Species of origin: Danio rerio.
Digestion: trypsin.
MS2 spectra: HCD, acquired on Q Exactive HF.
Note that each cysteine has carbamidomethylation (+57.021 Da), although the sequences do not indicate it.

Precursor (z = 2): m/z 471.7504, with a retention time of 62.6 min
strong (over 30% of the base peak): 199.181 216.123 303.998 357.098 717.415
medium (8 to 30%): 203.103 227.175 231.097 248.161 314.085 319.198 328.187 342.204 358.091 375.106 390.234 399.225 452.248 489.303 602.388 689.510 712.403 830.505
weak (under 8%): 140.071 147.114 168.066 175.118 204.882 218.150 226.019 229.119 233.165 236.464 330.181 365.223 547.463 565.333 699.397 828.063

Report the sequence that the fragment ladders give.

The uncharged mass of the precursor at m/z 471.7504 (2+) is 941.486 Da.

y ladder (C-terminus first), start = water + proton (19.018):
y1 147.114: +128.096 = K
y2 218.150: +71.036 = A
y3 365.223: +147.073 = F
y4 452.248: +87.025 = S
y5 565.333: +113.085 = L/I
y6 712.403: +147.070 = F
Difference between MH+ and the last y ion: 230.09 = a gap consistent with E + T, or M + V

Partial sequence: <230.09>FLSFAK. I and L are not distinguished.

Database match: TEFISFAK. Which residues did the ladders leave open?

The gap of 230.09 is TE, calculated 230.090.
Whole peptide: calculated 941.486 Da, measured 941.486.

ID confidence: almost certain, 99%
Ions assigned:
m/z 147.11: y1
m/z 203.10: a2
m/z 218.15: y2
m/z 231.10: b2
m/z 365.22: y3
m/z 452.25: y4
m/z 565.33: y5
m/z 712.40: y6
Probable second peptide in the scan: LLDIVAATK, 2+, precursor 472.30. Ions: b2 227.18, y2 248.16, y3 319.20, b3 342.20, y4 390.23, y5 489.30, y6 602.39, y7 717.42